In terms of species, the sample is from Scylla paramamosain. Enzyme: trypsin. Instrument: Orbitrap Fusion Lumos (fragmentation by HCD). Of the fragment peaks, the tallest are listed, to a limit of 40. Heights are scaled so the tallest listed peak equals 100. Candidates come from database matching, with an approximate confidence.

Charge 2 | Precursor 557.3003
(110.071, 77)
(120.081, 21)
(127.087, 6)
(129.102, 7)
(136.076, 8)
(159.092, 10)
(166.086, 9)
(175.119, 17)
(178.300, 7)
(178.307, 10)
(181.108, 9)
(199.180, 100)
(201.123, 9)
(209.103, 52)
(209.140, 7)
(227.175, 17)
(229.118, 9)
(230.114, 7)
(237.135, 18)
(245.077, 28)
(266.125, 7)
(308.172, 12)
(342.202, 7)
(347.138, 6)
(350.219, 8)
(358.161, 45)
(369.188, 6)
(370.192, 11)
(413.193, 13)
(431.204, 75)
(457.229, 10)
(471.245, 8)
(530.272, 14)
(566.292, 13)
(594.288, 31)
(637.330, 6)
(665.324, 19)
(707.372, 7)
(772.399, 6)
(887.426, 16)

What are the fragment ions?
166.086: y1; 431.204: y4; 530.272: y5; 772.399: y7; 887.426: y8; 227.175: b2; 342.202: b3; 471.245: b4; 413.193: y4-H2O; 199.180: a2; 181.108: HA-CO internal; 201.123: LD-CO internal; 209.103: HA internal; 209.140: VH-CO internal; 229.118: LD internal; 237.135: VH internal; 245.077: DE internal; 266.125: HAG internal; 308.172: VHA internal; 350.219: LVH internal; 358.161: LDE internal; 457.229: DELV internal; 110.071: imm H; 120.081: imm F

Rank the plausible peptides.
* LLDELVHAGF - 99%

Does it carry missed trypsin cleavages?
Missed sites: 0.